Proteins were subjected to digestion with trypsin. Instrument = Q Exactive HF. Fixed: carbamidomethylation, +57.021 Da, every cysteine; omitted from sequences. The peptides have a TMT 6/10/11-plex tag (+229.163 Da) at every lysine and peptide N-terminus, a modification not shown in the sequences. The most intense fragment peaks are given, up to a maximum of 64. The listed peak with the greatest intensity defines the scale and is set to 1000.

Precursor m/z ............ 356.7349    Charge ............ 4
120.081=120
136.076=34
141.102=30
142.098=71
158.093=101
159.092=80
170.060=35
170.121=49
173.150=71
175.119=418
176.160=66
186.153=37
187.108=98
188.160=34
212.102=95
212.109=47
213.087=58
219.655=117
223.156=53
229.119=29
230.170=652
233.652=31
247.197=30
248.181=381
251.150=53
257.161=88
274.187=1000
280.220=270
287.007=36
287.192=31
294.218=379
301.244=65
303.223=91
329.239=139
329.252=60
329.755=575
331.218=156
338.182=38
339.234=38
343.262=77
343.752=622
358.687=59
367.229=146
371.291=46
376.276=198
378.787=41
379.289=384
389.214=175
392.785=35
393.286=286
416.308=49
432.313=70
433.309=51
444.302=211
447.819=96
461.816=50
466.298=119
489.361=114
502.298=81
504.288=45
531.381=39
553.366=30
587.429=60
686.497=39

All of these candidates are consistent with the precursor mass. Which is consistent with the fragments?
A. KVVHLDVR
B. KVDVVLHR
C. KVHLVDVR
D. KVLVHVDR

Answer: A
Matched b and y fragment ions: 10 for A, 5 for B, 7 for C and 6 for D.

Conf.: secure, 99%
Peak assignments:
158.093,y_1-NH3
175.119,y_1
230.170,tag ion
257.161,y_2-NH3
274.187,y_2
294.218,b_1²⁺
343.752,b_2²⁺
389.214,y_3
393.286,b_3²⁺
461.816,b_4²⁺
502.298,y_4
587.429,b_1
686.497,b_2